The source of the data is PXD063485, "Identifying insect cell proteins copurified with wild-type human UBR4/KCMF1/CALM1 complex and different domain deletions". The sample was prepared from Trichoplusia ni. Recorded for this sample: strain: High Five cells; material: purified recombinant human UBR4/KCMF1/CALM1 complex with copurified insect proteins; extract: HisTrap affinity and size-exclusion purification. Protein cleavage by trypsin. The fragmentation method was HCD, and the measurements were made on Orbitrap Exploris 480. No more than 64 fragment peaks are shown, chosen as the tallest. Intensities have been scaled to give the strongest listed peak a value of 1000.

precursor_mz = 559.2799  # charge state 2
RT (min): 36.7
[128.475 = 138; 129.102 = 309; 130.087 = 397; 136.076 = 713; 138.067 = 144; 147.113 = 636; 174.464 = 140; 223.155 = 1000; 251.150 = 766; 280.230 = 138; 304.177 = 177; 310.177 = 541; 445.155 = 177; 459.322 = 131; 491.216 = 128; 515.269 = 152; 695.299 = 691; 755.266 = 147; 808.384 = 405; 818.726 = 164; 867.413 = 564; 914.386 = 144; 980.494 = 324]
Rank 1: HLAEDEIYK (99%)
Formula: C50H76N12O17
Theoretical neutral mass: 1116.5451 Da
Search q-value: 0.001
Residues the ladder does not order: A3-E6
Ion assignments: a2 223.155, b2 251.150, imm. Y 136.076, b6 695.299, y1 147.113, y7 867.413, y2 310.177, b7 808.384, y1-NH3 130.087, y8 980.494, y1-H2O 129.102, int AEDE 445.155, b3-H2O 304.177